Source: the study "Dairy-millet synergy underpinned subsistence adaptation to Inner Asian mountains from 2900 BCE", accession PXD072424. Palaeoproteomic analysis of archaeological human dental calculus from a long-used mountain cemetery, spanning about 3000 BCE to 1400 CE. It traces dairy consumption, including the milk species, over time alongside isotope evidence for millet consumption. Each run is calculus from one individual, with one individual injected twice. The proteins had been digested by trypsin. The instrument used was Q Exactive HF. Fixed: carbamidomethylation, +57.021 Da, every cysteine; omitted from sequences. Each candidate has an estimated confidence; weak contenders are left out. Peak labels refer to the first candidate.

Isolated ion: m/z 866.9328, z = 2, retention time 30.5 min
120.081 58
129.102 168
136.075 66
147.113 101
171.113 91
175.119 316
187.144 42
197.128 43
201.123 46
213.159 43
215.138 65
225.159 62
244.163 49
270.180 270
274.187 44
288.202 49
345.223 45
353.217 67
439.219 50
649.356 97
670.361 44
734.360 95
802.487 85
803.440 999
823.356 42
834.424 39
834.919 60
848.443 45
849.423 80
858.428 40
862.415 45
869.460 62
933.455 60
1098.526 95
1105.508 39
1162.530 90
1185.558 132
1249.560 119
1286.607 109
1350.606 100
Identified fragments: y(1) +R (175.119), y(2) +V (274.187), y(3) +A (345.223), y(7) (734.360), y(8) +Q (862.415), y(9) +A (933.455), y(11) +GD (1105.508), y(12) +G (1162.530), y(13) +S (1249.560), y(14) +T (1350.606), b(2) +IG (171.113), b(3) +V (270.180), y(7)-CH4SO (670.361), y(9)-CH4SO (869.460), y(12)-CH4SO (1098.526), y(14)-CH4SO (1286.607), b(13)-H2O (1185.558), p-NH3^2 (858.428)
Top candidate: IGVLTSGGDAQGM[+15.9949]NAAVR
Confidence: 99%
Modifications: oxidation on M13
Theoretical neutral mass: 1731.8574 Da
Error: -3.7 ppm
Intensity explained: 43%
Bonds covered: 12 of 17
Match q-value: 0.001